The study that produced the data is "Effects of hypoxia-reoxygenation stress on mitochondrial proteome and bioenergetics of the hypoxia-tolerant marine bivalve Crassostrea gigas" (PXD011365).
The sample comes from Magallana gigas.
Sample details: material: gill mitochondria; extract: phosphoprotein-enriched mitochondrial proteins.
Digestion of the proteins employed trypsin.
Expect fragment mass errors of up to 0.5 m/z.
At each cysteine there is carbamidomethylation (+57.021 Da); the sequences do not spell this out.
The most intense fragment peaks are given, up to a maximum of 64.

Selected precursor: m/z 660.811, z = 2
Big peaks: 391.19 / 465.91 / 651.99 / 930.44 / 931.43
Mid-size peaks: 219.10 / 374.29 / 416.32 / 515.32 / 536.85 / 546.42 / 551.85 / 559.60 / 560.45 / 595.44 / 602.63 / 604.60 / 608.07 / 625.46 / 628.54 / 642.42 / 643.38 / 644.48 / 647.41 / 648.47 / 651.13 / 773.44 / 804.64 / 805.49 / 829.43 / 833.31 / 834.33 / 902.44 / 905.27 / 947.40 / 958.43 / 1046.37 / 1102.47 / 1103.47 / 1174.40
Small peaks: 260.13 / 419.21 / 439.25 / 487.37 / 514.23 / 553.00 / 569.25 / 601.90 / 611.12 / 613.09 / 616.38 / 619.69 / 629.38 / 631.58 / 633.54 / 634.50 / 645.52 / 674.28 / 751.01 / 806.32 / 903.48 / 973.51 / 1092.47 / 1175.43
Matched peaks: 651.99 p-H2O²⁺ | 391.19 a4 | 1102.47 y9 | 551.85 y9²⁺ | 902.44 y7 | 773.44 y6 | 416.32 y3 | 1103.47 y9+i | 219.10 b2 | 905.27 b8 | 515.32 y4 | 625.46 y10²⁺ | 973.51 y8 | 806.32 b7 | 903.48 y7+i | 419.21 b4 | 487.37 y8²⁺
Likeliest peptide: AM(ox)EAEEEVQLR
Confidence: very strong
Chemical formula: C53H89N15O22S
Calculated mass: 1319.6027 Da
Intensity explained: 26%
Observed mass: 1319.607 Da
Order not fixed by the main ion series: Q9-R11